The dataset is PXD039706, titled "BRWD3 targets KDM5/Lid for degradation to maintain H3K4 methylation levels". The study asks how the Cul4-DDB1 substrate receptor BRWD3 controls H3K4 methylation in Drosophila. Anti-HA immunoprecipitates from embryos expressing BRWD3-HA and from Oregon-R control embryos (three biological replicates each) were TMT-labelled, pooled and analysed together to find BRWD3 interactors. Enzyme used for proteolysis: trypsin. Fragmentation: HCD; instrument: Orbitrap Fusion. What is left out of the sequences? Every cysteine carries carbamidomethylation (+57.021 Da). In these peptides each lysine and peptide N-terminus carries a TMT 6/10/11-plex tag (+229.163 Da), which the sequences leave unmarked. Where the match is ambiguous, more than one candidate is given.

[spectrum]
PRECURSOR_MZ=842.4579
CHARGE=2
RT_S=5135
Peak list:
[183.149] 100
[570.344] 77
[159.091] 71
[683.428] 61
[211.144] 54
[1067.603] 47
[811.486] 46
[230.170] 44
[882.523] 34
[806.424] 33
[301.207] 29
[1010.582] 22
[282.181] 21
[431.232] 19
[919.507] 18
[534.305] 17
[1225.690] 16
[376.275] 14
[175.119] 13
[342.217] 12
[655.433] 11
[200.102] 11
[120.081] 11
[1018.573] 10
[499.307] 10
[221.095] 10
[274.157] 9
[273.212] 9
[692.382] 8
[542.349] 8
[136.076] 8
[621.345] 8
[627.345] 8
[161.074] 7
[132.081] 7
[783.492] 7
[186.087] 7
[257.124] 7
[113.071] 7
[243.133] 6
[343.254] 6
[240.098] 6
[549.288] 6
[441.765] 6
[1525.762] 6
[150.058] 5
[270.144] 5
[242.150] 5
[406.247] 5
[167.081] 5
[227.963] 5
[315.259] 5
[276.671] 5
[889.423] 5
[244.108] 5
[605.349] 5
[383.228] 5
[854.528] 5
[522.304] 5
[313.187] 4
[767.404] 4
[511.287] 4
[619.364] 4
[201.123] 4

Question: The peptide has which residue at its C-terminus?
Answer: Methionine, symbol M.

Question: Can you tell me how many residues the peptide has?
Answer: Residue count: 14.

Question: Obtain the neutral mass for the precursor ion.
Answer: Neutral mass: 1682.901 Da; formula: (m/z − 1.00728) × 2.

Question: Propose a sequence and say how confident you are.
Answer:
- APTAIQAQGWPIAM, almost certain

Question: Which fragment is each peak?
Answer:
- y1, 150.058
- y2, 221.095
- y4, 431.232
- b1, 301.207
- b3, 499.307
- b4, 570.344
- b5, 683.428
- b6, 811.486
- b7, 882.523
- b8, 1010.582
- b9, 1067.603
- a1, 273.212
- a4, 542.349
- a5, 655.433
- a6, 783.492
- a7, 854.528
- internal-PI-CO, 183.149
- internal-QG, 186.087
- internal-QA, 200.102
- internal-PI, 211.144
- internal-IQ, 242.150
- internal-GW, 244.108
- internal-AQG, 257.124
- internal-PTA, 270.144
- internal-PIA, 282.181
- internal-AIQ, 313.187
- internal-PTAI, 383.228
- internal-PTAIQ, 511.287
- imm W, 159.091
- tag ion, 230.170

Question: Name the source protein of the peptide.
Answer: ATP-dependent RNA helicase p62 (Rm62, P19109), residues 303 to 316; the same sequence is also encoded elsewhere (other genes: 1).